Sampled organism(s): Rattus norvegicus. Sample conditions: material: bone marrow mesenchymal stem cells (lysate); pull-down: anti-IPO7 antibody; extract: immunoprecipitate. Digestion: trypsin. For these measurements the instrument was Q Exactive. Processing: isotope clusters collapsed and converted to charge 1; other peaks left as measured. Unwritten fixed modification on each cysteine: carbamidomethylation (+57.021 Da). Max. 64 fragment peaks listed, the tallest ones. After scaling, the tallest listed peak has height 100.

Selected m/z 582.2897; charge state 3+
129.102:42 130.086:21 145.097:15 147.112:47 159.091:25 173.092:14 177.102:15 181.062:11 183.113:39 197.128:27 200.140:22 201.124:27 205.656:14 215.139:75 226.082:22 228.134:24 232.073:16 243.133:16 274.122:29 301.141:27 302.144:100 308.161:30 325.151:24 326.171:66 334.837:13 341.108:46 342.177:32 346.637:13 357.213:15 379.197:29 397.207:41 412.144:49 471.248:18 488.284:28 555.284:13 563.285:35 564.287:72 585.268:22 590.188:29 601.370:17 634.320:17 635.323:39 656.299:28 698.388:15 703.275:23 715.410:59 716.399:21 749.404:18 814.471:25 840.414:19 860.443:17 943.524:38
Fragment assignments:
147.112  y1 +K
488.284  y4 +NNI
601.370  y5 +L
715.410  y6 +N
814.471  y7 +V
943.524  y8 +E
590.188  b5
703.275  b6 +L
129.102  y1-H2O
130.086  y1-NH3
357.213  y3-NH3
698.388  y6-NH3
226.082  b2-H2O
341.108  b3-H2O
412.144  b4-H2O
342.177  internal-NLN
Candidate: ENDACLVEVNLNNIK, confident, 99%
Calculated monoisotopic mass: 1743.8461 Da | Cleavages seen: 8 of 14 | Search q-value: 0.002 | Stretches of unproven order: E1-C5, N12-I14